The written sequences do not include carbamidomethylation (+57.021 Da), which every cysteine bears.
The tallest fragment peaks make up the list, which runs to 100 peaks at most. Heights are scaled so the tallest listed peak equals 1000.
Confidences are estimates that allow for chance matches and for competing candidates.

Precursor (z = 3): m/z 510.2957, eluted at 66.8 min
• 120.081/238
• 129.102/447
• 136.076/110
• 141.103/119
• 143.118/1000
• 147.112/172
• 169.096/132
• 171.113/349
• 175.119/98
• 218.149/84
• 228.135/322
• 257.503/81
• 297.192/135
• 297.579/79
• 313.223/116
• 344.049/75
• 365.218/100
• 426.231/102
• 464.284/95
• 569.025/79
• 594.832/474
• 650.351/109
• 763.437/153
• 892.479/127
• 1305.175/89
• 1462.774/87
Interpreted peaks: 143.118 (a2+), 594.832 (y11++), 129.102 (y1-H2O+), 171.113 (b2+), 228.135 (b3+), 120.081 (imm(F)), 147.112 (y1+), 763.437 (y7+), 297.192 (int(PAK)), 169.096 (int(PA)), 892.479 (y8+), 141.103 (int(PA-CO)), 650.351 (y6+), 426.231 (int(PAKE)), 365.218 (y3+), 464.284 (y4+), 218.149 (y2+)
Candidates:
1. GLGLPAKEIADVFAK (0.99)
Modifications: none
Precursor mass error: -0.5 ppm
Share of listed intensity explained: 84%
Bond coverage: 10 of 14
Organism: Aspergillus brasiliensis
Observed mass: 1527.865 Da
Order not fixed by the main ion series: G1-L2, P5-K7, A10-D11

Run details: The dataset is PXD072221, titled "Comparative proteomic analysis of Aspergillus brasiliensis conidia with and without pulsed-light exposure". Taxonomy: Aspergillus brasiliensis CBS 101740. Experimental condition: strain: CBS 101740; material: conidia; treatment: pulsed light; dose: 1.24 J/cm2. Proteins were cut into peptides with trypsin. Source instrument: Q Exactive HF.